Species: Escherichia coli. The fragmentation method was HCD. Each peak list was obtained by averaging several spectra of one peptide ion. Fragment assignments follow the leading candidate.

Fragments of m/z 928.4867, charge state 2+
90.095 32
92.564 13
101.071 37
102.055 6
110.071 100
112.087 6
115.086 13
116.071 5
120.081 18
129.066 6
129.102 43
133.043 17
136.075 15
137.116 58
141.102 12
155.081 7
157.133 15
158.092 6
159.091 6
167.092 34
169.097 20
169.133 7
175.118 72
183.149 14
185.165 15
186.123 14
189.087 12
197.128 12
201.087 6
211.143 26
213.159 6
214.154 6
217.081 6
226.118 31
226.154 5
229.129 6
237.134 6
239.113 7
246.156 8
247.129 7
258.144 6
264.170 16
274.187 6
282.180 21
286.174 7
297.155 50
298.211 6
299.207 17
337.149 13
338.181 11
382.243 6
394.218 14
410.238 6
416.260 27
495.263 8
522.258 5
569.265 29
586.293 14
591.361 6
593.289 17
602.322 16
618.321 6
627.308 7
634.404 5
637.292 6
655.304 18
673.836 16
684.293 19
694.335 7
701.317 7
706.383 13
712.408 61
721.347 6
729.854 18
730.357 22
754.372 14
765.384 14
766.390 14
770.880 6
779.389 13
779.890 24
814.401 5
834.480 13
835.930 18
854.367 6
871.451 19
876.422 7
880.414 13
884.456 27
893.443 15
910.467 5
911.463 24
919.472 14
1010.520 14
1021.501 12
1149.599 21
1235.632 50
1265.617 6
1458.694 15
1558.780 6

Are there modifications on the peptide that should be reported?
Yes - carboxylation on D6.

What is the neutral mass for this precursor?
1854.959 Da = 2 × (m/z − 1.00728).

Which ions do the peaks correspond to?
mz,ion
175.118,y1+
246.156,y2+
416.260,y4+
602.322,y6+
765.384,y7+
893.443,y8+
1021.501,y9+
1149.599,y10+
779.890,y13++
298.211,b3+
158.092,y1-NH3+
229.129,y2-NH3+
876.422,y8-NH3+
770.880,y13-H2O++
157.133,a2+
919.472,parent-H2O++
101.071,Imm-Q
102.055,Imm-E
110.071,Imm-H
112.087,Imm-R-NH3
136.075,Imm-Y

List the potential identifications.
IAIIHD[+43.9898]KQQYGEGLAR, firm

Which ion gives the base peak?
Peak m/z 110.071 -> Imm-H: the immonium ion of histidine.

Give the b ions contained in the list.
b3.

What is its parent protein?
Leucine-specific-binding protein (livK, P04816), residues 164 to 179.